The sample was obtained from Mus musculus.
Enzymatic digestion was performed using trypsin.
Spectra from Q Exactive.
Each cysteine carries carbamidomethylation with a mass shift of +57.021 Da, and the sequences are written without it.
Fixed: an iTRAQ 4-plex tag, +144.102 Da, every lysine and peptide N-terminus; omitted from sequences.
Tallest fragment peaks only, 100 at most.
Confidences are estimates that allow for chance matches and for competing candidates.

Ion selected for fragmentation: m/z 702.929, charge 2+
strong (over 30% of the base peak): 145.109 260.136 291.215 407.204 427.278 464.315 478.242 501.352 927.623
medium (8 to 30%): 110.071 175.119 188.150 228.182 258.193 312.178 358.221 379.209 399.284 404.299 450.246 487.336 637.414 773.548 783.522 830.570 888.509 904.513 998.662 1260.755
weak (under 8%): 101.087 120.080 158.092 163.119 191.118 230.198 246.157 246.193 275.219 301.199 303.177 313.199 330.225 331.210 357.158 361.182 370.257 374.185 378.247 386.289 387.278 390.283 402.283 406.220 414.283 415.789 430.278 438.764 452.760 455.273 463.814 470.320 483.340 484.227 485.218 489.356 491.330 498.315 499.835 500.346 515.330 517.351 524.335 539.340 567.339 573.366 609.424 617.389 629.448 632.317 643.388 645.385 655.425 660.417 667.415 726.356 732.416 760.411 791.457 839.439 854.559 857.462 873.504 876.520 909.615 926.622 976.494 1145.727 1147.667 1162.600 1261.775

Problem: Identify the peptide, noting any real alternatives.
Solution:
1) DFAPGKPLK [99%]

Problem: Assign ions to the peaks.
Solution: 501.352 y3; 291.215 y1; 927.623 y6; 260.136 b1; 464.315 y6++; 145.109 cleaved tag; 407.204 b2; 427.278 int(PGK); 478.242 b3; 404.299 y2; 379.209 a2; 637.414 int(PGKPL); 830.570 y5; 450.246 a3; 773.548 y4; 904.513 b6; 998.662 y7; 498.315 int(APGK); 330.225 int(GK); 1145.727 y8; 499.835 y7++; 876.520 a6; 415.789 y5++; 452.760 b6++; 483.340 y3-H2O; 573.366 y8++; 370.257 int(KP); 120.080 Imm-F; 632.317 b5; 387.278 y4++; 524.335 int(PGKP); 386.289 y2-H2O

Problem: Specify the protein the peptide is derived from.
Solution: Aconitate hydratase, mitochondrial (Aco2, Q99KI0), residues 731 to 739.

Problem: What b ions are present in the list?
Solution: b1, b2, b3, b5 and b6.

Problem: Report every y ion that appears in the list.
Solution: y1, y2, y3, y4, y5, y6, y7 and y8.

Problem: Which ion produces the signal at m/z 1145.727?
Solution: Ion y8 is the peak at m/z 1145.727: the last 8 residues (FAPGKPLK), charge 1+.